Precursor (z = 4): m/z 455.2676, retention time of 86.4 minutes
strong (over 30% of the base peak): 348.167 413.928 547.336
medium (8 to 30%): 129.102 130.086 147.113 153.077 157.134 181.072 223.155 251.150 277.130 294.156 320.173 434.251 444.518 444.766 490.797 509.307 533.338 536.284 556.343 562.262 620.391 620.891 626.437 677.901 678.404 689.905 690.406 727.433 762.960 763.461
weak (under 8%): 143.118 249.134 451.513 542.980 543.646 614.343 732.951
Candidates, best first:
  [Carbamyl]-HLAVDIRMVNPRLLK (highly likely)
PTMs: carbamylation on the N-terminus; Formula: C80H140N26O20S; Mass error: -2.5 ppm; Intensity explained: 48%; Backbone bonds with an ion: 7 of 14; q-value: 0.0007; Protein match: Large ribosomal subunit protein uL6 (LOC113497792, A0A7E5VYY3); Protein positions: 40-54; Organism: Trichoplusia ni
Fragment matches:
| m/z | ion |
|---|---|
| 413.928 | y10³⁺ |
| 129.102 | y1-H2O |
| 130.086 | y1-NH3 |
| 147.113 | y1 |
| 153.077 | a1 |
| 727.433 | y12²⁺ |
| 181.072 | b1 |
| 678.404 | y11²⁺ M+1 |
| 763.461 | y13²⁺ M+1 |
| 294.156 | b2 |
| 762.960 | y13²⁺ |
| 620.891 | y10²⁺ M+1 |
| 677.901 | y11²⁺ |
| 626.437 | y5 |
| 620.391 | y10²⁺ |

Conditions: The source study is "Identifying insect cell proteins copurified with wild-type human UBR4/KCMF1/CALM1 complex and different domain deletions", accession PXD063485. Source species: Trichoplusia ni. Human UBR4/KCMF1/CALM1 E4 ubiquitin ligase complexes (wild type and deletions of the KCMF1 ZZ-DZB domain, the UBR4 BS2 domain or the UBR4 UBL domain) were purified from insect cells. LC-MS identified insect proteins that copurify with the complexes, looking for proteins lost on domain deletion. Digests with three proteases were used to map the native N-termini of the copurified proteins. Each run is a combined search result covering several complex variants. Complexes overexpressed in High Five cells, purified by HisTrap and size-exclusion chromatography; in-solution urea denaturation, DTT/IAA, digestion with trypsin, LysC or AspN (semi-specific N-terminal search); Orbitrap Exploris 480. Sample conditions: strain: High Five cells; material: purified recombinant human UBR4/KCMF1/CALM1 complex with copurified insect proteins; extract: HisTrap affinity and size-exclusion purification. The digestion used trypsin. Spectra were acquired by HCD fragmentation; the instrument was Orbitrap Exploris 480.